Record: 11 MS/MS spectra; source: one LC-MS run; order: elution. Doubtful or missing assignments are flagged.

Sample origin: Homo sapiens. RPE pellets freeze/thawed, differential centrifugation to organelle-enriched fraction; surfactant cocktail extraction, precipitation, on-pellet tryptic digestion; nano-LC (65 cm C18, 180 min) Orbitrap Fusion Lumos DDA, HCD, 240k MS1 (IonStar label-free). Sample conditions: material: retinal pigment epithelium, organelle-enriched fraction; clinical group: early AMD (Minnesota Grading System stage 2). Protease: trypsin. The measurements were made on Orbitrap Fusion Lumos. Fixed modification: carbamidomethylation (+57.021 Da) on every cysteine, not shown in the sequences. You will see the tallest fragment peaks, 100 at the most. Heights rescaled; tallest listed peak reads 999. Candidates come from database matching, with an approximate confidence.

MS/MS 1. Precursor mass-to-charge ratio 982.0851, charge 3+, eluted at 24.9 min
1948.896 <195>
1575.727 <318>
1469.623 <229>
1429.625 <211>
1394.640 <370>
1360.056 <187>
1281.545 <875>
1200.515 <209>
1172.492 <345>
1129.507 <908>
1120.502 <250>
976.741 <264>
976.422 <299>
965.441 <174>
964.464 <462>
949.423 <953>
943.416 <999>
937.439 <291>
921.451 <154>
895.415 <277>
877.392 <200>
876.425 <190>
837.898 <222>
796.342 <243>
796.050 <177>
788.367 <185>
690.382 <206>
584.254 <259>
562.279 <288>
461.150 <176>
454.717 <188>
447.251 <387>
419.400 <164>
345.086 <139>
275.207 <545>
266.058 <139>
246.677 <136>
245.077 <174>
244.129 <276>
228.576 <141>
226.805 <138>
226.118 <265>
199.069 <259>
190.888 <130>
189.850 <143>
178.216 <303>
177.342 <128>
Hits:
1. MSSSYDEASLAPEETTDSFWEVGNYK at M+1 (30%)
2. AEPPASDSENEDVNQHGSDSESEETRK (20%)
Annotated peaks (best match): 1575.727 is y13; 895.415 is y7; 1429.625 is y12-17; 788.367 is y13^2

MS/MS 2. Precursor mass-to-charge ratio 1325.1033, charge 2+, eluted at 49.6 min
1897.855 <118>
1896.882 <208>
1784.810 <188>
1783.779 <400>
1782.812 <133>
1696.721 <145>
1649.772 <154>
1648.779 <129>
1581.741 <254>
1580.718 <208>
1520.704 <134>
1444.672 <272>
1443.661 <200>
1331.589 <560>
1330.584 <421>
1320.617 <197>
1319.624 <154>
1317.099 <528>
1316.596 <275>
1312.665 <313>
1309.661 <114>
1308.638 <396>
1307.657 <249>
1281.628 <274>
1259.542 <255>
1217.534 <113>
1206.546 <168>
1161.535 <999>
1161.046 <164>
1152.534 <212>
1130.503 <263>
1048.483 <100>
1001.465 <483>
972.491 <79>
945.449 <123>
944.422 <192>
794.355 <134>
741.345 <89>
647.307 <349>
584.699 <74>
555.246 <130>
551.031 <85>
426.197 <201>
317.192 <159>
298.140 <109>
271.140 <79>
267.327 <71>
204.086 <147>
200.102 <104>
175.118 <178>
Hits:
1. GAAEPEAQLSN(deam)HLAEEGPAEGSGEAAR (90%)
Annotated peaks: 1331.589 is y14 isotope; 1317.099 is parent-17^2 isotope; 1001.465 is y11; 1330.584 is y14; 647.307 is y7; 1316.596 is parent-17^2; 1444.672 is y15 isotope; 1130.503 is y12; 1259.542 is y13; 1152.534 is y23-17^2; 1580.718 is y16; 426.197 is b5; 1443.661 is y15; 1320.617 is b13 isotope; 1784.810 is b18-18; 175.118 is y1; 1206.546 is b12; 1161.046 is y23^2; 317.192 is y3; 1319.624 is b13; 1782.812 is y18; 555.246 is b6; 298.140 is int(AEP); 200.102 is b3

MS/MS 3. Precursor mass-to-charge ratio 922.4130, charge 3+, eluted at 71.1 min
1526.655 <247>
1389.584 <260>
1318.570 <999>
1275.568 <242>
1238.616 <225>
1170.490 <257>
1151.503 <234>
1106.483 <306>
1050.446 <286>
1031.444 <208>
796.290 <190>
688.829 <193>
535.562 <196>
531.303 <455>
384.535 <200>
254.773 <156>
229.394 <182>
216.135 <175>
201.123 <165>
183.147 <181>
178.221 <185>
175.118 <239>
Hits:
1. KSPLYDNCFLHAPDGQPLCTCDR at M+1 (75%)
2. KSPLYDN(deam)CFLHAPDGQPLCTCDR (10%)
Annotated peaks (best match): 1318.570 is y11; 1106.483 is y9; 1389.584 is y12; 1526.655 is y13; 175.118 is y1; 1031.444 is y8-18; 216.135 is b2

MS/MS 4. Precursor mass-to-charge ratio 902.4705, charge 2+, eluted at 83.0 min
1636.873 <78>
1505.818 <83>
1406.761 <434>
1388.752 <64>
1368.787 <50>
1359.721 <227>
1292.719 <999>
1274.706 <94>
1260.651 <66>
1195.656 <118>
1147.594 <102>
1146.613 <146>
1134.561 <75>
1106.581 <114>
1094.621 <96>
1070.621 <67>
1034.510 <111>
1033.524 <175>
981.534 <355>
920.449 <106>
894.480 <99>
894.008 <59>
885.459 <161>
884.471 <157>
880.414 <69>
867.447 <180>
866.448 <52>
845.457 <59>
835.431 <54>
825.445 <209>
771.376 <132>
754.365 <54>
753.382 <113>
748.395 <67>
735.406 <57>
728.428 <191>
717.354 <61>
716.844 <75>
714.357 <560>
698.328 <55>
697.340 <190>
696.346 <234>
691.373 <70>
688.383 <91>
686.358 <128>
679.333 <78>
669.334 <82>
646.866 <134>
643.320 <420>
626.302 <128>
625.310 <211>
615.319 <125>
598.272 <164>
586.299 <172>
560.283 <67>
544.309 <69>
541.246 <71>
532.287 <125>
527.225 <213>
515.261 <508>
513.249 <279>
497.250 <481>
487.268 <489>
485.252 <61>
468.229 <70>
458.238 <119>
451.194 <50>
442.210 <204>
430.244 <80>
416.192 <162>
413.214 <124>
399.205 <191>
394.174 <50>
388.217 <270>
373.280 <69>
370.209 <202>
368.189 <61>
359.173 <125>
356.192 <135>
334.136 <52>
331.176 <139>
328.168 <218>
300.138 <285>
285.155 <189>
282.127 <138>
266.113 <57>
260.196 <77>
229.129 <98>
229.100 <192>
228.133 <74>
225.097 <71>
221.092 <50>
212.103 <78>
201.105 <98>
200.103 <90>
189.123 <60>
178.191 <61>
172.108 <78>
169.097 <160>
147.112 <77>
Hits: not identified

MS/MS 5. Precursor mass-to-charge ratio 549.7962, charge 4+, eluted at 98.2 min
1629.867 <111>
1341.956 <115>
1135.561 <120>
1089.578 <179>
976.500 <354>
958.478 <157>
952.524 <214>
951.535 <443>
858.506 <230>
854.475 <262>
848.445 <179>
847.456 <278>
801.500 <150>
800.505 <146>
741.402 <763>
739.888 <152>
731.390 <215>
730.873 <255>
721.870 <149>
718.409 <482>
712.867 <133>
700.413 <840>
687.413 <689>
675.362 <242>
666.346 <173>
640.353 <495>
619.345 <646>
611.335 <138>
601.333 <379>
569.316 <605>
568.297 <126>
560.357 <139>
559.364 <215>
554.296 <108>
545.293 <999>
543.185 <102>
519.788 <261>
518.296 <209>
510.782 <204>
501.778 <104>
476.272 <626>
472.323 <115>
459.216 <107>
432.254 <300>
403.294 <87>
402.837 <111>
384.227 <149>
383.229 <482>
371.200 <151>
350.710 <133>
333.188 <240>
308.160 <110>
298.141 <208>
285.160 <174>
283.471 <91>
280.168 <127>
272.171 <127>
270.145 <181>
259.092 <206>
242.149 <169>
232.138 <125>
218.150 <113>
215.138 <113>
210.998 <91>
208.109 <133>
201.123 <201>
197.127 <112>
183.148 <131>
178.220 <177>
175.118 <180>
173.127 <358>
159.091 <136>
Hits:
1. KLFETVEELSS(-h2o)PLTAHVTGR (45%)
2. KLFETVEELS(-h2o)SPLTAHVTGR (40%)
Annotated peaks (best match): 545.293 is b9^2; 700.413 is b6-18; 741.402 is y7; 619.345 is b5; 476.272 is y9^2; 569.316 is y5; 640.353 is y6; 383.229 is int(PLTA); 718.409 is b6; 951.535 is y9; 601.333 is b5-18; 173.127 is int(TV-28); 976.500 is b8; 432.254 is y4; 847.456 is b7; 854.475 is y8; 730.873 is y14-18^2; 675.362 is y13^2; 333.188 is y3; 518.296 is b4; 259.092 is int(EE); 510.782 is y10^2; 201.123 is int(TV); 270.145 is int(LSS(-h2o)); 175.118 is y1; 1089.578 is b9; 285.160 is y5^2; 666.346 is y13-18^2; 958.478 is b8-18; 739.888 is y14^2; 371.200 is y7^2; 350.710 is b6-18^2; 232.138 is y2; 215.138 is int(LT); 197.127 is int(LT-18); 554.296 is y11^2; 501.778 is y10-18^2

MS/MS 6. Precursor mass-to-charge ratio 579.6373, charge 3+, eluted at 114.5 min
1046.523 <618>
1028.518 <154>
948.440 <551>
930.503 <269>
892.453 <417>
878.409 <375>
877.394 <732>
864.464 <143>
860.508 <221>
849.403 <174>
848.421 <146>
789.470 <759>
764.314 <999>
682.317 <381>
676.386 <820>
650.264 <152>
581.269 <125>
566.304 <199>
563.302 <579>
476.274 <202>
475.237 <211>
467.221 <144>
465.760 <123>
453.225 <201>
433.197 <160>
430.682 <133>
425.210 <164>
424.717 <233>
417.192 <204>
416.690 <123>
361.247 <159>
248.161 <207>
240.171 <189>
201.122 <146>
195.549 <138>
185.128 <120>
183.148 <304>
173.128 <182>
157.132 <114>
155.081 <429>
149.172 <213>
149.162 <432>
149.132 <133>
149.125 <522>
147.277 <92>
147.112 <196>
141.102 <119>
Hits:
1. N(-nh3)GGLGHMNIALLSDLTK (50%)
2. NGGLGHMN(-nh3)IALLSDLTK (20%)
Annotated peaks (best match): 764.314 is b8; 676.386 is y6; 789.470 is y7; 877.394 is b9; 563.302 is y5; 948.440 is b10; 860.508 is y8; 248.161 is y2; 476.274 is y4; 147.112 is y1; 173.128 is int(LS-28); 849.403 is a9; 361.247 is y3; 650.264 is b7; 201.122 is int(LS); 430.682 is b9-17^2; 185.128 is int(IA); 157.132 is int(IA-28)

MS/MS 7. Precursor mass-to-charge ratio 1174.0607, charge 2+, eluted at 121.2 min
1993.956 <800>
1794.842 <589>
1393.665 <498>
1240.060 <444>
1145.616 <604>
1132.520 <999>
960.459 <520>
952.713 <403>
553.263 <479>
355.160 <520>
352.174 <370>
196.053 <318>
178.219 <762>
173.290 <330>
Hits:
1. APGEPTPASFFIGDQN(deam)GDAVLSR (55%)
Annotated peaks: 1132.520 is y11; 1794.842 is y17; 355.160 is b4; 960.459 is y9; 553.263 is b6

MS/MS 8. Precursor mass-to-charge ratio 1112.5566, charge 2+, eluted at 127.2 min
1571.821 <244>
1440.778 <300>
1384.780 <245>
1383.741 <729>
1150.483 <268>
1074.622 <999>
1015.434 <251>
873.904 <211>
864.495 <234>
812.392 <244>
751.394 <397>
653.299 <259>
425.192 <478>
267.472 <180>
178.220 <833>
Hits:
1. WTHVEMGPPDPILGVTEAFK (90%)
Annotated peaks: 1074.622 is y10; 1383.741 is y13; 425.192 is b3; 751.394 is y7; 1440.778 is y14; 1150.483 is b10; 653.299 is b5; 1571.821 is y15; 864.495 is y8

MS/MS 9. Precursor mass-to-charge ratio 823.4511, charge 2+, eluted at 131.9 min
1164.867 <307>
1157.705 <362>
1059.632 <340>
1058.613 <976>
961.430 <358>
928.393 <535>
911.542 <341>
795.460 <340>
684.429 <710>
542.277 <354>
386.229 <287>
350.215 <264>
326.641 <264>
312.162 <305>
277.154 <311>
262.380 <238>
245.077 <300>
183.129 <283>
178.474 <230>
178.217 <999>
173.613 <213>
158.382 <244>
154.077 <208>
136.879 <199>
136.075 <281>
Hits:
1. AGMGATVFVQPLDLVK (90%)
Annotated peaks: 1058.613 is y9; 684.429 is y6; 1157.705 is y10; 911.542 is y8; 795.460 is y7-17

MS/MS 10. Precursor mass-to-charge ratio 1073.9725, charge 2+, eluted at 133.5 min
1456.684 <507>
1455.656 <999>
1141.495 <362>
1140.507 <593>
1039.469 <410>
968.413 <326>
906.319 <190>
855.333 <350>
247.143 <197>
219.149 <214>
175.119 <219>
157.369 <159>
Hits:
1. VFAGSDDPFATALSMSEMDR (90%)
Annotated peaks: 1455.656 is y13; 1140.507 is y10; 1039.469 is y9; 855.333 is y7; 968.413 is y8; 175.119 is y1; 219.149 is a2; 247.143 is b2

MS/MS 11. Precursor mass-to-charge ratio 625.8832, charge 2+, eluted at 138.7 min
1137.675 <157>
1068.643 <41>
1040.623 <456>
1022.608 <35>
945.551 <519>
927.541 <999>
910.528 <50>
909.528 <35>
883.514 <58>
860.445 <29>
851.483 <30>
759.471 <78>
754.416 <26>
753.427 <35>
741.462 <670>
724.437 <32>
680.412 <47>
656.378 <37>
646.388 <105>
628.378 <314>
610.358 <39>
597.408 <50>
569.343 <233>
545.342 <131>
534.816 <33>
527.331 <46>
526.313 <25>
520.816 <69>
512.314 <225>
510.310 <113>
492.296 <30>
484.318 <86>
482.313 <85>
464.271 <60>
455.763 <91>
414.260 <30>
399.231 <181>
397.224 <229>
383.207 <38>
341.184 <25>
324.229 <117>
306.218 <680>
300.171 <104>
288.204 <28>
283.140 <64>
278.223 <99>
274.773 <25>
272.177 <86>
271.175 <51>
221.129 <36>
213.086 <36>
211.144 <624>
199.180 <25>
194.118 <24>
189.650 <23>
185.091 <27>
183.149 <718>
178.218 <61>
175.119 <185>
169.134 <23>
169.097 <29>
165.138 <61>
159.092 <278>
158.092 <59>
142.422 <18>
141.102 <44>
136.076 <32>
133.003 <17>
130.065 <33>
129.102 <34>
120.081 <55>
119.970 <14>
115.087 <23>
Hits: no reliable match